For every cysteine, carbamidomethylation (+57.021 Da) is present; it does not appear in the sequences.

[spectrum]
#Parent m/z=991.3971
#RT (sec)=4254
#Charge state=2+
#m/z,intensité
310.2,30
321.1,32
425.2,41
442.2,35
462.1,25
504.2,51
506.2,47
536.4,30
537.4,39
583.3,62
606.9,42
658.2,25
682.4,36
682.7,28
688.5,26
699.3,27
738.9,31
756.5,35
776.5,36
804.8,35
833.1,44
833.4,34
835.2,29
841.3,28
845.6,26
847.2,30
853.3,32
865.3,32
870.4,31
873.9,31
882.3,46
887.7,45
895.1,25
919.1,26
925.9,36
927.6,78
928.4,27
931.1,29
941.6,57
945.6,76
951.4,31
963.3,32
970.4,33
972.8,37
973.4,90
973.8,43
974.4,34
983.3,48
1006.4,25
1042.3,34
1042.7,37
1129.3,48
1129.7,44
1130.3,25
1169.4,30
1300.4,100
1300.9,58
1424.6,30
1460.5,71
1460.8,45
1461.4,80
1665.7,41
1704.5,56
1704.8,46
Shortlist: {"MSVGFCGNSTCM[Oxidation]QEVMK": "95%", "MSVGFCGNSTCMQEVM[Oxidation]K": "5%"}
These differ only in where the modification sits.
Molecular formula: C78H128N22O28S5 | Monoisotopic mass: 1980.7872 Da | Bond coverage: 10 of 16 | Protein: Tubulin beta chain (AB1Y20_011413, A0AB34ILT0) | Residues: 363-379
Ion assignments (top candidate):
  506.2 y4
  941.6 y7
  1042.7 y8
  1129.3 y9
  1300.4 y11
  1460.5 y12
  833.1 y14++
  882.3 y15++
  925.9 y16++
  682.4 b6
  853.3 b8
  1704.8 b15
  504.2 b5-H2O
  835.2 b8-H2O

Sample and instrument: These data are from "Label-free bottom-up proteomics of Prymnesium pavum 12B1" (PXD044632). Species of origin: Prymnesium parvum. Conditions of this sample: strain: 12B1; material: lyophilized cell pellet; extract: tryptic peptides (urea/SDS lysate). Digestion protease: trypsin. MS instrument: Orbitrap Fusion | fragmentation: CID. Fragment masses are of low resolution, good to about 0.5 m/z.